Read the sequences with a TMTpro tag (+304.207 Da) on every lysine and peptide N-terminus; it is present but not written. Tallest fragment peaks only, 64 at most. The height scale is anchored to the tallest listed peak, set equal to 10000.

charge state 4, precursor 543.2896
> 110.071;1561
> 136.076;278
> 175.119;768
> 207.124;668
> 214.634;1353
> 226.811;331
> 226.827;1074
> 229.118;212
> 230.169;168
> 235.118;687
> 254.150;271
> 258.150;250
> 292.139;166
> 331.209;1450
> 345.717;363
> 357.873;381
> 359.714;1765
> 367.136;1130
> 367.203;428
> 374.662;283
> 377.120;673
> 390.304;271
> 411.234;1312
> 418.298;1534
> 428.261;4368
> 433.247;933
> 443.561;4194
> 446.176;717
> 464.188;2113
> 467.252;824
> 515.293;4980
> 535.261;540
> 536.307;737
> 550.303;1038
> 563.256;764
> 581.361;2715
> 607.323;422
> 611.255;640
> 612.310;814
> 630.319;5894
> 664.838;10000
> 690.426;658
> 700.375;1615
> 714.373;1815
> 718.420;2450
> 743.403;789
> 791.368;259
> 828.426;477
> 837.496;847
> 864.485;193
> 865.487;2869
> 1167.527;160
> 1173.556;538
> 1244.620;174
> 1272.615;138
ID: LYHFPHGGDVIDSPGVR (prob. 99%)
Modifications: only the fixed ones
Calculated monoisotopic mass: 2169.1292 Da
Mass error: +0.1 ppm
Intensity explained: 86%
Bonds covered: 13 of 16
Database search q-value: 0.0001
Order not fixed by the main ion series: P5-H6, G15-V16
Peaks accounted for:
> 110.071;1561 [imm H]
> 136.076;278 [imm Y]
> 175.119;768 [y1+]
> 207.124;668 [PH-CO internal]
> 214.634;1353 [y4++]
> 226.811;331 [?]
> 226.827;1074 [?]
> 229.118;212 [ID internal]
> 230.169;168 [?]
> 235.118;687 [PH internal]
> 254.150;271 [PGV internal]
> 258.150;250 [y5++]
> 292.139;166 [PHG internal]
> 331.209;1450 [y3+]
> 345.717;363 [?]
> 357.873;381 [?]
> 359.714;1765 [b3++]
> 367.136;1130 [HGGD internal]
> 367.203;428 [b6+++]
> 374.662;283 [?]
> 377.120;673 [?]
> 390.304;271 [a1+]
> 411.234;1312 [y4-NH3+]
> 418.298;1534 [b1+]
> 428.261;4368 [y4+]
> 433.247;933 [b4++]
> 443.561;4194 [b9+++]
> 446.176;717 [?]
> 464.188;2113 [PHGGD internal]
> 467.252;824 [?]
> 515.293;4980 [y5+]
> 535.261;540 [?]
> 536.307;737 [?]
> 550.303;1038 [b6++]
> 563.256;764 [PHGGDV internal]
> 581.361;2715 [b2+]
> 607.323;422 [b8++]
> 611.255;640 [?]
> 612.310;814 [y6-H2O+]
> 630.319;5894 [y6+]
> 664.838;10000 [b9++]
> 690.426;658 [a3+]
> 700.375;1615 [?]
> 714.373;1815 [b10++]
> 718.420;2450 [b3+]
> 743.403;789 [y7+]
> 791.368;259 [?]
> 828.426;477 [b12++]
> 837.496;847 [a4+]
> 864.485;193 [?]
> 865.487;2869 [b4+]
> 1167.527;160 [?]
> 1173.556;538 [?]
> 1244.620;174 [?]
> 1272.615;138 [?]

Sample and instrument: Protease for the digest: trypsin. The peptides were measured on Orbitrap Fusion Lumos.